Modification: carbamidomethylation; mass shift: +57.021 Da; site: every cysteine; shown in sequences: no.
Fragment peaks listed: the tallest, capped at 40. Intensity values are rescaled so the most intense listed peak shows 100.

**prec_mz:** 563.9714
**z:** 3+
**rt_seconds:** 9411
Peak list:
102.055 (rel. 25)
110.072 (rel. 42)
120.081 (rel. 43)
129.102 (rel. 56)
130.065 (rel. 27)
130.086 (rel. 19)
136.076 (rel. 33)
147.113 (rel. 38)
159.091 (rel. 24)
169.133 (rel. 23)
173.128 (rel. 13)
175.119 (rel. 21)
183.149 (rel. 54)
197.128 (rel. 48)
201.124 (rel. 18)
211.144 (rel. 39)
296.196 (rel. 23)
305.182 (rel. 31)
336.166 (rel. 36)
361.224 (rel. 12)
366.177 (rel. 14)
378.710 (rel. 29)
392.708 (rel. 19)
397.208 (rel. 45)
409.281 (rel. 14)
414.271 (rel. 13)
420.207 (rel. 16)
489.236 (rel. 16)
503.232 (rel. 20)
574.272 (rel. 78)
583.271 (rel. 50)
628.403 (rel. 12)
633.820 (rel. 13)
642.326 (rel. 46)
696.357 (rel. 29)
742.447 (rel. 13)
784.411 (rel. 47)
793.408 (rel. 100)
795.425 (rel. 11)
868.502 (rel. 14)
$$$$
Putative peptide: DLHHAPLLPLYDGTK (99%)
Molecular formula: C78H120N20O22 | Monoisotopic mass: 1688.8886 Da | Precursor error: +2.2 ppm | Source protein: Signal peptide peptidase-like 2C (SPPL2C, Q8IUH8) | Protein positions: 52-66 | Species: Homo sapiens
Peak annotations: 110.072 [imm. H], 129.102 [y_1-H2O], 130.086 [y_1-NH3], 136.076 [imm. Y], 147.113 [y_1], 183.149 [int PL-CO], 201.124 [a_2], 211.144 [int PL], 305.182 [y_3], 336.166 [b_6 2+], 366.177 [b_3], 392.708 [b_7 2+], 397.208 [y_7 2+], 420.207 [y_4], 489.236 [int PLYD], 503.232 [b_4], 574.272 [b_5], 583.271 [y_5], 696.357 [y_6], 784.411 [b_7], 793.408 [y_7]

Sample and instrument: Taxonomy: Homo sapiens. Experimental condition: material: ejaculated spermatozoa. Peptides were produced with trypsin as the protease. Fragmentation | HCD.